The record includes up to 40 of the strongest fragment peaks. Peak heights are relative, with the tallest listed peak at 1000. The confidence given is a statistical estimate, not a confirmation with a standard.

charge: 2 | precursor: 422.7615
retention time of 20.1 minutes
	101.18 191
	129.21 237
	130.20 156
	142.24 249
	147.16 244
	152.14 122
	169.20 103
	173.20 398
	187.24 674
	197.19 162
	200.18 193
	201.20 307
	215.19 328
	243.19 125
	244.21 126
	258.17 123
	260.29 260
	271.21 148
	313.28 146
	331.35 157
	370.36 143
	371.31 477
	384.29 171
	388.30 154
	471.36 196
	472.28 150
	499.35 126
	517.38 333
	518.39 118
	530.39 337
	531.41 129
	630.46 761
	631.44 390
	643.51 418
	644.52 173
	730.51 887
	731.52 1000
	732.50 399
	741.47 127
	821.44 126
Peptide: LTLEQLK
How sure: 50%
Not ruled out: ITIEQLK, probability 50%
I/L variants: identical fragment masses.
Observed mass: 843.508 Da
Assigned peaks (best match):
mz,ion
147.16,y1
260.29,y2
388.30,y3
517.38,y4
630.46,y5
731.52,y6
215.19,b2
129.21,y1-H2O
243.19,y2-NH3
370.36,y3-H2O
371.31,y3-NH3
499.35,y4-H2O
197.19,b2-H2O
187.24,a2
518.39,y4 13C
631.44,y5 13C
732.50,y6 13C

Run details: The biological material was derived from Nitrosopumilus maritimus SCM1. The sample: strain: SCM1; material: whole cells; medium: trace metal clean medium with 1 mM ammonia. Protease used: trypsin. These spectra were measured on Orbitrap Fusion. Fragment tolerance: 0.5 m/z.